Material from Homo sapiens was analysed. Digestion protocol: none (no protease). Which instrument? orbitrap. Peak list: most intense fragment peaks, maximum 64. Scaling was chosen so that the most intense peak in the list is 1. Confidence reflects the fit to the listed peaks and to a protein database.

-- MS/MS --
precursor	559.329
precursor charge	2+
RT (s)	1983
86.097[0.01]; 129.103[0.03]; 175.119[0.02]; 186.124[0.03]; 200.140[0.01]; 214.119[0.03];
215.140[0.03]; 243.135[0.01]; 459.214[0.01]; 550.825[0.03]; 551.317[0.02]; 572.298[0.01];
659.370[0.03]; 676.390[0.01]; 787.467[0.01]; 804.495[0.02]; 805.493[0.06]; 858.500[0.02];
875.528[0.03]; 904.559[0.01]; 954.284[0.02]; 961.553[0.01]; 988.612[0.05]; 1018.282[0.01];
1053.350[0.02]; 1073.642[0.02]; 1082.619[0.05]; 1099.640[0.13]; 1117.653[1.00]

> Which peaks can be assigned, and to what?
175.119 y1 | 676.390 y5 | 804.495 y6 | 875.528 y7 | 988.612 y8 | 243.135 b2 | 659.370 y5-NH3 | 787.467 y6-NH3 | 858.500 y7-NH3 | 215.140 a2 | 1117.653 prec | 86.097 imm. L/I

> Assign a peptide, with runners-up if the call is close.
* ELAKIMRTR (confidence 0.99)

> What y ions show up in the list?
y1, y5, y6, y7 and y8.